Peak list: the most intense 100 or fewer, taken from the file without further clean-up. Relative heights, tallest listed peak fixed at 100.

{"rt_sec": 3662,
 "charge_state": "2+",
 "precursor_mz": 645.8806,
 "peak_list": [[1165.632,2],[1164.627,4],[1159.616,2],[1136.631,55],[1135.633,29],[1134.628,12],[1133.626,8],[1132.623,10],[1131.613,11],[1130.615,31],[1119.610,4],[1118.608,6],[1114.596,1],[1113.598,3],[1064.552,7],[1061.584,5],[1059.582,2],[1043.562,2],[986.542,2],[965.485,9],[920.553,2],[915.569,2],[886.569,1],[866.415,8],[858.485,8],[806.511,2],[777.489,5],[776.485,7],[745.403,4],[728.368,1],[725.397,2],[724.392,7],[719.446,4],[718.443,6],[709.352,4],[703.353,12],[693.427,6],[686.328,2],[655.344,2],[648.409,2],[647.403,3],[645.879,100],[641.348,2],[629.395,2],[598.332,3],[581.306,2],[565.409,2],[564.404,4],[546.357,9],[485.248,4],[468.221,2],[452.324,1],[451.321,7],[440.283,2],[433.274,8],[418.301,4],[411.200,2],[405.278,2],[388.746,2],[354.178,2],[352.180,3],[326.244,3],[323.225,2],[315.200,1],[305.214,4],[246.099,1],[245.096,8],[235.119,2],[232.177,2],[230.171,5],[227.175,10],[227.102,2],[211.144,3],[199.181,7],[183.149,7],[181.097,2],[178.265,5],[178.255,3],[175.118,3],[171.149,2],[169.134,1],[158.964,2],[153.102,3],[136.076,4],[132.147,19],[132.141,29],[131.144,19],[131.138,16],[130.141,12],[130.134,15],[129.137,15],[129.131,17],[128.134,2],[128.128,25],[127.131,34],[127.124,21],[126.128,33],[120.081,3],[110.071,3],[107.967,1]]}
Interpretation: [TMTpro]-AGLFIYFR
ID confidence: very likely
Not ruled out: none
Monoisotopic mass: 1289.7457 Da
Matched intensity: 53%
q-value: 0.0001
Precursor neutral mass: 1289.747 Da
Ions assigned: 645.879 = parent++, 127.131 = reporter, 126.128 = reporter, 132.141 = reporter, 128.128 = reporter, 127.124 = reporter, 131.144 = reporter, 132.147 = reporter, 129.131 = reporter, 131.138 = reporter, 130.134 = reporter, 129.137 = reporter, 130.141 = reporter, 546.357 = b3, 858.485 = y6, 433.274 = b2, 693.427 = b4, 305.214 = cleaved tag, 745.403 = y5, 485.248 = y3, 136.076 = immonium Y, 598.332 = y4, 120.081 = immonium F, 175.118 = y1, 468.221 = y3-NH3, 806.511 = b5, 405.278 = a2, 581.306 = y4-NH3, 128.134 = reporter, 728.368 = y5-NH3

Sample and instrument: The biological source of the sample is Mus musculus. Recorded for this sample: material: heart. Digestion: trypsin. Fragment spectra were generated by HCD and measured on Orbitrap Fusion Lumos.